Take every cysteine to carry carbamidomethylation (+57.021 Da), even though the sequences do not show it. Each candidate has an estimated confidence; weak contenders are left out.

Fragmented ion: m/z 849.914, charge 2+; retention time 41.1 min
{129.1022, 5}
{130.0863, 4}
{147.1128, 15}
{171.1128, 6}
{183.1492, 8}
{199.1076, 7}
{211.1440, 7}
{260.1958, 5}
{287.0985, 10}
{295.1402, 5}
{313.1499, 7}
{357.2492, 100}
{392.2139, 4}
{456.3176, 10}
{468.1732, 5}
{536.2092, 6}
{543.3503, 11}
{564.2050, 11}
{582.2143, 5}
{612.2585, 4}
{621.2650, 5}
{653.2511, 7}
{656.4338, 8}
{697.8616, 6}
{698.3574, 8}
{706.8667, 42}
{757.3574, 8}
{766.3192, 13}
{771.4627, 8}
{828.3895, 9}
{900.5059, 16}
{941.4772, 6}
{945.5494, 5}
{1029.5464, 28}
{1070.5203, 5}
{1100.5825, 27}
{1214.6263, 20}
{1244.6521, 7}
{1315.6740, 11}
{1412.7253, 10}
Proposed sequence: GDNPTNAEEDLSVPIK - 99%
PTMs: none
Molecular formula: C71H115N19O29
Calculated monoisotopic mass: 1697.8108 Da
Intensity explained: 83%
Backbone bonds with an ion: 13 of 15
Identified fragments: y1 at 147.1128 | y2 at 260.1958 | y3 at 357.2492 | y4 at 456.3176 | y5 at 543.3503 | y6 at 656.4338 | y7 at 771.4627 | y8 at 900.5059 | y9 at 1029.5464 | y10 at 1100.5825 | y11 at 1214.6263 | y12 at 1315.6740 | y13 at 1412.7253 | y13^2 at 706.8667 | b3 at 287.0985 | y1-18 at 129.1022 | y1-17 at 130.0863 | y13-18^2 at 697.8616 | y13-17^2 at 698.3574 | b5-17 at 468.1732 | b6-17 at 582.2143 | b7-17 at 653.2511 | internal-PT-28 at 171.1128 | internal-PI-28 at 183.1492 | internal-PT at 199.1076 | internal-PI at 211.1440 | internal-NPT-18 at 295.1402 | internal-NPT at 313.1499

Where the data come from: The sample was taken from Psylliodes chrysocephalus. The proteins were cleaved with trypsin. Tandem mass spectra were obtained on Q Exactive by means of HCD fragmentation.